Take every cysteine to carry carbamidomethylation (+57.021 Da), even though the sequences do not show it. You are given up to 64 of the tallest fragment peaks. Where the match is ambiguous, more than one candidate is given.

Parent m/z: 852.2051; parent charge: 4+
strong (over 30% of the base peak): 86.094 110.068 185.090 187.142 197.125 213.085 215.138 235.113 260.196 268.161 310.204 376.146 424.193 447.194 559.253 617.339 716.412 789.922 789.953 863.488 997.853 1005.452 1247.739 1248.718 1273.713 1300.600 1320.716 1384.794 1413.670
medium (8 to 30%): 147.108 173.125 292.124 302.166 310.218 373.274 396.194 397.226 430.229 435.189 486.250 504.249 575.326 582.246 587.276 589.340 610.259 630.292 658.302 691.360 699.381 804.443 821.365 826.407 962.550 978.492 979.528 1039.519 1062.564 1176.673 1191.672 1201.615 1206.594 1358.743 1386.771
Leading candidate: LTISPDYAYGATGHPGIIPPHATLVFDVELLK
Match probability: 0.90
Elemental formula: C160H245N37O45
Calculated monoisotopic mass: 3404.8020 Da
Error: -3.1 ppm
Matched intensity: 38%
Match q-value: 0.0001
Measured neutral mass: 3404.791 Da
Peak assignments:
86.094 → immonium L/I
215.138 → b2
789.953 → y14^2
187.142 → y3^2
376.146 → int. PDY
863.488 → y7
197.125 → b2-H2O
716.412 → y6
260.196 → y2
617.339 → int. PPHATL
1384.794 → y12
1247.739 → y11
997.853 → y28^3
699.381 → y6-NH3
373.274 → y3
962.550 → y8
1191.672 → y23^2
1176.673 → y10
310.218 → b3-H2O

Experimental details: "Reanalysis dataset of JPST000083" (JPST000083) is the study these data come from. Material from Homo sapiens was analysed. Sample conditions: strain: 414C2 induced pluripotent stem cell line; material: cells. The digesting enzyme was trypsin. Spectra from TripleTOF 5600.